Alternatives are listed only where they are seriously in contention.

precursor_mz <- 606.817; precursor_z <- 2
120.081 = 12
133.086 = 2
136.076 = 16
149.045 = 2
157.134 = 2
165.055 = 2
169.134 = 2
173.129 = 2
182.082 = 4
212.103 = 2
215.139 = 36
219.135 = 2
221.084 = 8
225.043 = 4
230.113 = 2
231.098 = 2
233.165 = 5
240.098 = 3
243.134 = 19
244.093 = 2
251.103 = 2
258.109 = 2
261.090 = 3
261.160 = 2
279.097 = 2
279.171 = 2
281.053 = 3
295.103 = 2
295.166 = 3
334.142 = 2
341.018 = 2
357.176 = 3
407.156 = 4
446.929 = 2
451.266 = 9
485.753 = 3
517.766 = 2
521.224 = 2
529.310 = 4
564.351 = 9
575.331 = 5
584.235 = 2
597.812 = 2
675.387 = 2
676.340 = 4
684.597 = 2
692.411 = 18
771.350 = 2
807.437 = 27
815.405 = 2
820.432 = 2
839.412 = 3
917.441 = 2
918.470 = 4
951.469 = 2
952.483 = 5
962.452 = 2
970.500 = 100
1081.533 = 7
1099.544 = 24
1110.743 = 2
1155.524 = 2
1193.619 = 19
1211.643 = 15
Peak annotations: 295.166 [y2] | 451.266 [y3] | 564.351 [y4] | 692.411 [y5] | 807.437 [y6] | 970.500 [y7] | 485.753 [y7++] | 1099.544 [y8] | 243.134 [b2] | 521.224 [b4] | 918.470 [b7] | 1081.533 [b8] | 675.387 [y5-NH3] | 952.483 [y7-H2O] | 215.139 [a2] | 597.812 [p-H2O++] | 244.093 [int(DQ)] | 251.103 [int(YD-CO)] | 279.097 [int(YD)] | 357.176 [int(DQI)] | 407.156 [int(YDQ)] | 136.076 [Imm-Y]
Best candidate: LEYDQIRYI [high]
Modified residues: none; Molecular formula: C56H85N13O17; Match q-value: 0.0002; From protein: Homeodomain-interacting protein kinase 3 (HIPK3, Q9H422); Position in protein: 403-411; Observed mass: 1211.619 Da; Stretches of unproven order: none

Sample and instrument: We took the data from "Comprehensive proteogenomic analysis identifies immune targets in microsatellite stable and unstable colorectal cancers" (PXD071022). Biological source: Homo sapiens. The peptides under study were measured in the absence of a protease digestion step. Data acquired on Orbitrap Ascend.